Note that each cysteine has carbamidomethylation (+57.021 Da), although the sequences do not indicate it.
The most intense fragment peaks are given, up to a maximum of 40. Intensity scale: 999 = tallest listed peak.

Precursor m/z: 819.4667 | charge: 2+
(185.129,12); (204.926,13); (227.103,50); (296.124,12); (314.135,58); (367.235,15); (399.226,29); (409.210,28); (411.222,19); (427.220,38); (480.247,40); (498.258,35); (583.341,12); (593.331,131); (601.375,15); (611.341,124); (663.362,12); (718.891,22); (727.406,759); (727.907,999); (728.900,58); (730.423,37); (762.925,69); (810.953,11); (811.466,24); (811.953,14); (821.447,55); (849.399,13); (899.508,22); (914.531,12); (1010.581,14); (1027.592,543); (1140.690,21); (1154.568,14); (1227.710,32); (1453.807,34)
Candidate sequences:
1. IAPESIPSLEALNRK (0.99)
Elemental formula: C72H124N20O23 | Monoisotopic mass: 1636.9148 Da | Bonds covered: 7 of 14 | Precursor neutral mass: 1636.919 Da | Residues the ladder does not order: P3-E4, P7-L9, A11-K15
Matched peaks: 727.91 is y13++ M+1 | 727.41 is y13++ | 1027.59 is y9+ | 593.33 is b6-H2O+ | 611.34 is b6+ | 762.93 is y14++ | 314.14 is int(PES) | 227.10 is int(PE) | 480.25 is b5-H2O+ | 427.22 is int(PESI) | 730.42 is y6+ | 498.26 is b5+ | 1453.81 is y13+ | 1227.71 is y11+ | 718.89 is y13-NH3++ | 411.22 is b4+ | 601.38 is y5+ | 296.12 is int(PES-H2O) | 185.13 is b2+ | 810.95 is precursor-NH3++

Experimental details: Derived from Homo sapiens. How were the ions fragmented? By HCD.